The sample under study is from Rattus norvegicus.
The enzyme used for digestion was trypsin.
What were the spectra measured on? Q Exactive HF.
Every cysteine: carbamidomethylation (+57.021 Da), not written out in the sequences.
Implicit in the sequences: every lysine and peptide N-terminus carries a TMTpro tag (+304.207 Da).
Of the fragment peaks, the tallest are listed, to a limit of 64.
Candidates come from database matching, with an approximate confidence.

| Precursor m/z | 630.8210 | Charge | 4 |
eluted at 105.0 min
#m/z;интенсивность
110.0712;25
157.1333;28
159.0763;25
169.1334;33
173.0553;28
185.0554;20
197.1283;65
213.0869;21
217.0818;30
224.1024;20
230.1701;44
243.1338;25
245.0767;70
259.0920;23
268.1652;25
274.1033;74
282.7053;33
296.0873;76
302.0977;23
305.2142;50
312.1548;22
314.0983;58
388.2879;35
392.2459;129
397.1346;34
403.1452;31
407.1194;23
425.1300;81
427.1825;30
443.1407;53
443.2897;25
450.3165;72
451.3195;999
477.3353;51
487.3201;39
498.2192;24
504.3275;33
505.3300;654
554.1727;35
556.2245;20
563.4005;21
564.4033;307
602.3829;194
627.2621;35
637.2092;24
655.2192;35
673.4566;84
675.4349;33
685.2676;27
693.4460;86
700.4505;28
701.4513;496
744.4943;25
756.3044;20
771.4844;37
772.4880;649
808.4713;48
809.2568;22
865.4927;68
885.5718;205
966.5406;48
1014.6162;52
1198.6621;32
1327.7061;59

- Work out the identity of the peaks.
  159.0763 internal-TG | 169.1334 internal-PV-CO | 173.0553 internal-GD | 197.1283 internal-PV | 217.0818 internal-DE-CO | 243.1338 internal-LE | 245.0767 internal-DE | 259.0920 internal-EE | 268.1652 internal-PVA | 274.1033 internal-TGD | 282.7053 y2++ | 302.0977 internal-GDE | 305.2142 cleaved tag | 392.2459 b1 | 403.1452 internal-ETGD | 451.3195 y1 | 477.3353 a2 | 487.3201 b2-H2O | 505.3300 b2 | 564.4033 y2 | 602.3829 b3 | 673.4566 a4 | 675.4349 y3-H2O | 693.4460 y3 | 701.4513 b4 | 744.4943 a5 | 772.4880 b5 | 808.4713 y4 | 865.4927 y5 | 885.5718 b6 | 966.5406 y6 | 1014.6162 b7 | 1198.6621 b9-H3PO4 | 1327.7061 b10-H3PO4

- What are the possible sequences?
  SLPVALES(ph)DEETGDELK 99%

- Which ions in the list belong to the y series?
  y1, y2, y3, y4, y5 and y6.